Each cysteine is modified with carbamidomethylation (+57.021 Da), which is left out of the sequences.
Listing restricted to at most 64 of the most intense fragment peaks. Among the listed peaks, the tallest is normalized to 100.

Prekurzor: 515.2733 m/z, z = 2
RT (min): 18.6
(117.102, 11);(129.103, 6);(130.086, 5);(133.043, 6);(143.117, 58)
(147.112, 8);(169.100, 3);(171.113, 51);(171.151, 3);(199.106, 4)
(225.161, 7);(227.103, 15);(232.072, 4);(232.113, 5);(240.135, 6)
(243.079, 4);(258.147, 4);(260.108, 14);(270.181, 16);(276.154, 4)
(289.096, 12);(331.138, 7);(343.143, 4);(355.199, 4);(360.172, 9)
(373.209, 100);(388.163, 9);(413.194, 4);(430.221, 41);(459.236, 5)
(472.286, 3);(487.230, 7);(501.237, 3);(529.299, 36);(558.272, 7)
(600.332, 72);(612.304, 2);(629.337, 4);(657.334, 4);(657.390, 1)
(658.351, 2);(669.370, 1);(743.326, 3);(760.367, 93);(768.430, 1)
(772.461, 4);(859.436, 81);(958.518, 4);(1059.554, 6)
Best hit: AVVCAGVPEK
Reliability: firm
Competing matches: n/a
Modified residues: only the fixed ones
Formula: C44H76N12O14S
Calculated monoisotopic mass: 1028.5325 Da
Explained intensity: 86%
Bond coverage: 8 of 9
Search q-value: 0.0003
Protein's organism: Cicer arietinum
Precursor neutral mass: 1028.532 Da
Order taken from the database: A1-V2
Fragment assignments: y1-H2O 129.10 | y1-NH3 130.09 | immonium C(cam) 133.04 | a2 143.12 | y1 147.11 | b2 171.11 | int PE-CO 199.11 | int PE 227.10 | int VC-CO 232.11 | y2-H2O 258.15 | int VC 260.11 | b3 270.18 | y2 276.15 | int CAG 289.10 | y3-H2O 355.20 | y3 373.21 | int VCAG 388.16 | y8++ 430.22 | y5 529.30 | b6 558.27 | y6 600.33 | b7 657.33 | y7 760.37 | y8 859.44

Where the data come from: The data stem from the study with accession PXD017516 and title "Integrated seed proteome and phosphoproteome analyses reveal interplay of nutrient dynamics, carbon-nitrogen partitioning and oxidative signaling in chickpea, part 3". The sample was sourced from Cicer arietinum. Phosphoproteome study of chickpea seeds across three sequential developmental phases (nutrient synthesis, accumulation and utilization), spanning the photoheterotrophic developing seed to mature and germinating seeds. TiO2-enriched phosphopeptides from each phase were analysed in triplicate. Digestion protease: trypsin. The instrument was TripleTOF 6600.